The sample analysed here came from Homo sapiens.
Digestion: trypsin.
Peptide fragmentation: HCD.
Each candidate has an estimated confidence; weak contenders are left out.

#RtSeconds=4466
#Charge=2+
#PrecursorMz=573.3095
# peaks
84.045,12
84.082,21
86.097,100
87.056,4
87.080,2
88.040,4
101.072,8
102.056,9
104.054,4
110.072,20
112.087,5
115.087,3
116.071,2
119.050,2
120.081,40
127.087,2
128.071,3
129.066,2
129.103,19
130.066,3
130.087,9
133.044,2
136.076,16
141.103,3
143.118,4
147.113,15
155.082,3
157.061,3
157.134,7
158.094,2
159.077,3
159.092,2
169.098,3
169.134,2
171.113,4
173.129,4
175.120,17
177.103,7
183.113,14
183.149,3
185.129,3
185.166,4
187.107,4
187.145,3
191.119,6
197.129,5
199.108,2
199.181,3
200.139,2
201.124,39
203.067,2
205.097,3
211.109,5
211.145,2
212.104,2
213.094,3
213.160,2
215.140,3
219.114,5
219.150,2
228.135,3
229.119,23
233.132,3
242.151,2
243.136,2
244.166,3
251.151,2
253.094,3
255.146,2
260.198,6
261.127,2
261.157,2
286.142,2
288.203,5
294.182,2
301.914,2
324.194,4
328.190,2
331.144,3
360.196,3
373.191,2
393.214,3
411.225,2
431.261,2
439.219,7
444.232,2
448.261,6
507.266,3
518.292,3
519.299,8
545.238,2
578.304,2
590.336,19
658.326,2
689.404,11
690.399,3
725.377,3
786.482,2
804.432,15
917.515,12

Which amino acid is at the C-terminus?
K, that is, lysine.

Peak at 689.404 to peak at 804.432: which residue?
A gap of 115.028 fits aspartate (D), residue mass 115.027.

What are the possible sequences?
EVLDVAAGMIK [90%]

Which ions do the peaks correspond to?
y1 (147.113), y2 (260.198), y4 (448.261), y5 (519.299), y6 (590.336), y7 (689.404), y8 (804.432), y9 (917.515), b2 (229.119), y1-H2O (129.103), y1-NH3 (130.087), b2-H2O (211.109), b3-H2O (324.194), b4-H2O (439.219), a1 (102.056), a2 (201.124), int(AG-CO) (101.072), int(AG) (129.066), int(VA-CO) (143.118), int(VA) (171.113), int(VL-CO) (185.166), int(VL) (213.160), int(VAA) (242.151), int(DVA) (286.142), int(VLD) (328.190), int(AAGM) (331.144), int(AGMI) (373.191), E-H2O immonium (84.045), K-NH3 immonium (84.082), L/I immonium (86.097), D immonium (88.040), M immonium (104.054)

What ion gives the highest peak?
What appears at m/z 86.097 is L/I immonium, namely the immonium ion of leucine or isoleucine.